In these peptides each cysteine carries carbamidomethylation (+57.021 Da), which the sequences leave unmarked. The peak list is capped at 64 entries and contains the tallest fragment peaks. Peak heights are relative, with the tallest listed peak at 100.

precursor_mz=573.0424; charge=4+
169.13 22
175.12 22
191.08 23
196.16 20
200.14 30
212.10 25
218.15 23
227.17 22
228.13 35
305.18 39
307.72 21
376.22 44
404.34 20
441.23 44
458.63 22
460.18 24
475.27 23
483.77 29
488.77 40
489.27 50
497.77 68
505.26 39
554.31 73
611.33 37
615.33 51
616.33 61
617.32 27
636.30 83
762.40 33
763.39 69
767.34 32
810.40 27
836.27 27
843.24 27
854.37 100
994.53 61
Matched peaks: 200.14 (b2), 218.15 (y2), 227.17 (internal LI), 228.13 (internal IN), 305.18 (y3), 376.22 (y4), 441.23 (b9^2), 488.77 (b10-H2O^2), 497.77 (b10^2), 505.26 (y5), 554.31 (b11^2), 611.33 (b12^2), 636.30 (y6), 762.40 (b8-H2O), 767.34 (y7), 854.37 (y8), 994.53 (b10)
Sequence: AKGASHVETLINLTSMMEASAK (prob. 99%)
Modifications: none | Monoisotopic mass: 2288.1505 Da | Precursor mass error: -4.3 ppm | Matched intensity: 58% | Bonds covered: 12 of 21 | Source protein: Lipoprotein (NITMOv2_4118, A0A0K2GHS3) | Position in protein: 35-56 | Residues whose order the peaks leave open: A1-K2, G3-T9, L13-T14, A21-K22

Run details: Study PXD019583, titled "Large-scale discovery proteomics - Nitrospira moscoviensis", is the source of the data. Source organism: Nitrospira moscoviensis. Experimental condition: run type: fraction series; strain: M-1; genome: NZ_CP011801.1; material: cells; medium: NOB mineral salts medium with nitrite; setting: membrane bioreactor, steady state; extract: soluble protein fraction, high pH reversed-phase fractionated; fraction: high pH fraction 7. Digested with trypsin. Mass spectrometer: Q Exactive.